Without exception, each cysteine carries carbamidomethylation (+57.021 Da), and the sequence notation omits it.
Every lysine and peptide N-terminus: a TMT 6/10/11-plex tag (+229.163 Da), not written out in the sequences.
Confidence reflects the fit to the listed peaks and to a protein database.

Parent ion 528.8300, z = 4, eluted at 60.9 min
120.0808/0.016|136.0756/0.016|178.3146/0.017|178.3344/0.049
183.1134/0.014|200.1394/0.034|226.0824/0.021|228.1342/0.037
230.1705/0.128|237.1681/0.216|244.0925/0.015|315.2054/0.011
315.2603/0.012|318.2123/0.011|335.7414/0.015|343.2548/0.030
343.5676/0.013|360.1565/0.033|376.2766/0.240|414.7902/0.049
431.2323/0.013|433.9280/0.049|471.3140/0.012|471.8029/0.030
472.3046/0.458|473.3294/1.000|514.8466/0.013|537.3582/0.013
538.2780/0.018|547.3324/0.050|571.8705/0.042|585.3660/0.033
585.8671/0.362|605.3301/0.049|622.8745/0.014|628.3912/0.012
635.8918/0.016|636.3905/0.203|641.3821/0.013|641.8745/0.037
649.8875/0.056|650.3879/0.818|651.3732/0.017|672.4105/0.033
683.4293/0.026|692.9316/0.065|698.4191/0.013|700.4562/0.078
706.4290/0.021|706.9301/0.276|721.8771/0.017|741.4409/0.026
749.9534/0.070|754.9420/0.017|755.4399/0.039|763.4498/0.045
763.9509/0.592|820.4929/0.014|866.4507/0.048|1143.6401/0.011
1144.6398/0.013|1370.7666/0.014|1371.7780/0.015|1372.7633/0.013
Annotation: y1 = 376.28; y2 = 473.33; y2^2 = 237.17; y4 = 700.46; b1 = 343.25; b2 = 471.31; b3^2 = 414.79; b4^2 = 472.30; b6^2 = 585.87; b7^2 = 650.39; b8^2 = 706.93; b9^2 = 763.95; b10^2 = 820.49; y4-NH3 = 683.43; b7-H2O^2 = 641.38; b7-NH3^2 = 641.87; b8-NH3^2 = 698.42; b9-H2O^2 = 754.94; b9-NH3^2 = 755.44; a1 = 315.26; internal IN-CO = 200.14; internal NE-H2O = 226.08; internal IN = 228.13; internal NE = 244.09; intact tag = 230.17
Putative peptide: IQKDINELNLPK (high, 99%)
Modifications: only the fixed ones
Chemical formula: C87[13C]12H169N20[15N]3O26
Precursor error: -0.7 ppm
Share of listed intensity explained: 79%
Backbone bonds with an ion: 10 of 11
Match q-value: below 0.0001
Protein: NEDD8-conjugating enzyme Ubc12 (UBE2M, P61081)
Position in protein: 34-45
Order taken from the database: I5-N6

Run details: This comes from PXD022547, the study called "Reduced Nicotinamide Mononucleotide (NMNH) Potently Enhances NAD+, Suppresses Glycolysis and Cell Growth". Sample from Homo sapiens. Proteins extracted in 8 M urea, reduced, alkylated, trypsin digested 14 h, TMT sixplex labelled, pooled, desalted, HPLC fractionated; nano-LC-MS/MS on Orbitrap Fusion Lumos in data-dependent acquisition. Enzymatic digestion was performed using trypsin. Fragmentation was carried out by HCD, with Orbitrap Fusion Lumos as the instrument.